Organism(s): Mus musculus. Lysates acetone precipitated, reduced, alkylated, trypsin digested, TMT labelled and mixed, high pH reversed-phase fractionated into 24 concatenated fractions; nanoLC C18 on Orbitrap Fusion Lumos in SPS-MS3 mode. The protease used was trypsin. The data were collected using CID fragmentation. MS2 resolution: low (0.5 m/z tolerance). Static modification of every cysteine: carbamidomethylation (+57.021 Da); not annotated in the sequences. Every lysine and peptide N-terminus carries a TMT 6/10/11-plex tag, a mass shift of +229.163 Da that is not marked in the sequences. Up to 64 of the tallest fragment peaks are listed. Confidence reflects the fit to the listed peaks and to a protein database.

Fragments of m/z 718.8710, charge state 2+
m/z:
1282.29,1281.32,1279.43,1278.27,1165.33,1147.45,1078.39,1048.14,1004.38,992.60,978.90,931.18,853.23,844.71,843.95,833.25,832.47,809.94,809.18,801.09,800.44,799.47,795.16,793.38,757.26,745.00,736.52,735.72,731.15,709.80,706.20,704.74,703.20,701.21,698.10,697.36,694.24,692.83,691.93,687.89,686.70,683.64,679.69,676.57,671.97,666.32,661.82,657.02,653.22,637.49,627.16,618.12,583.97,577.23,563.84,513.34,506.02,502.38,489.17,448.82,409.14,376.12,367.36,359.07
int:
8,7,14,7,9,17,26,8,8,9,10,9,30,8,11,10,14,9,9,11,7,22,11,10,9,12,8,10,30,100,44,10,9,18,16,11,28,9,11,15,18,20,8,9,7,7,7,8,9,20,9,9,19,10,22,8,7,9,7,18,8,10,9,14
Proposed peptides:
#1 EFAESWSVPR - 0.95
Modified residues: only the fixed ones; Error: -1.7 ppm; Backbone bonds with an ion: 6 of 9; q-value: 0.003; From protein: Neugrin (Ngrn, Q99KS2); Position in protein: 97-106; Species: Mus musculus
Ion assignments: b1 = 359.07 | b2-NH3 = 489.17 | b2 = 506.02 | b3 = 577.23 | y5-NH3 = 627.16 | b4 = 706.20 | precursor-H2O 2+ = 709.80 | y6 = 731.15 | b5 = 793.38 | y8 = 931.18 | y9 = 1078.39 | b8-H2O = 1147.45 | b8 = 1165.33